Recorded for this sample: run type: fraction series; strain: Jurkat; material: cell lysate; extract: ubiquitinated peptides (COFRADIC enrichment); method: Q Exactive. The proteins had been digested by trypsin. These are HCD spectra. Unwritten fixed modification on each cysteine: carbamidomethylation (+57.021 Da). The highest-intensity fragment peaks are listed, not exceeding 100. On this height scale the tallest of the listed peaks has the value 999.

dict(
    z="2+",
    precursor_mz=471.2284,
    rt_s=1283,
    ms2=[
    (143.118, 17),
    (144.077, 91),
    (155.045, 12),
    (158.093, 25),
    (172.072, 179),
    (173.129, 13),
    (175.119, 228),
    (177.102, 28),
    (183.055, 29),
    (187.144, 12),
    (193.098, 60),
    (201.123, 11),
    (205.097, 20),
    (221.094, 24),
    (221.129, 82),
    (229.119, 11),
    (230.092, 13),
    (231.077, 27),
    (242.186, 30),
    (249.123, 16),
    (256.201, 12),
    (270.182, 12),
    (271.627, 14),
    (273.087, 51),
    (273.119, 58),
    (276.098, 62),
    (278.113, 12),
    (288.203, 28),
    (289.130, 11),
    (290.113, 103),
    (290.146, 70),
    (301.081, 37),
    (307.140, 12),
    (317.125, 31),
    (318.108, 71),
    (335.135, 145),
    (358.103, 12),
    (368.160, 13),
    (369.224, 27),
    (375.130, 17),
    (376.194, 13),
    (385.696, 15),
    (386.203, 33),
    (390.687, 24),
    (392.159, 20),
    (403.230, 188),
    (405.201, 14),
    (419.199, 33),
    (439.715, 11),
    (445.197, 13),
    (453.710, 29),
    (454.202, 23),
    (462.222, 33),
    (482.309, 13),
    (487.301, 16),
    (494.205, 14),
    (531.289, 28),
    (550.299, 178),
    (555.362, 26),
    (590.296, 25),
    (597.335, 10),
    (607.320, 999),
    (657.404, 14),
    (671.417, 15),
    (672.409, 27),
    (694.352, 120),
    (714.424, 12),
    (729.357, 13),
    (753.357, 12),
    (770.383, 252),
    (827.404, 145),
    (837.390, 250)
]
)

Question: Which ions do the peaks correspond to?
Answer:
- y1 +R, 175.119
- y2 +N(deam), 290.146
- y3 +I, 403.230
- y4 +F, 550.299
- y5 +G, 607.320
- y6 +Y, 770.383
- y6++, 385.696
- y7 +G, 827.404
- b2 +NG, 172.072
- b3 +Y, 335.135
- b4 +G, 392.159
- y1-NH3, 158.093
- y2-NH3, 273.119
- y3-NH3, 386.203
- y5-NH3, 590.296
- y6-NH3, 753.357
- b2-NH3, 155.045
- b3-H2O, 317.125
- b3-NH3, 318.108
- b4-NH3, 375.130
- a2, 144.077
- a3, 307.140
- precursor-H2O++, 462.222
- GF-CO internal, 177.102
- GY-CO internal, 193.098
- IN(deam)-CO internal, 201.123
- GF internal, 205.097
- GY internal, 221.094
- IN(deam) internal, 229.119
- GYG internal, 278.113
- YGF internal, 368.160

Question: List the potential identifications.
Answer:
- NGYGFIN(deam)R: 99%

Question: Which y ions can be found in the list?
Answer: y1, y2, y3, y4, y5, y6 and y7.

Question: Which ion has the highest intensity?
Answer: Identity of m/z 607.320: y5 - the last 5 residues (GFINR), charge 1+.

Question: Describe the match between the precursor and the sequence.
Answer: Against the calculated m/z of 471.2274, the error is +2.1 ppm.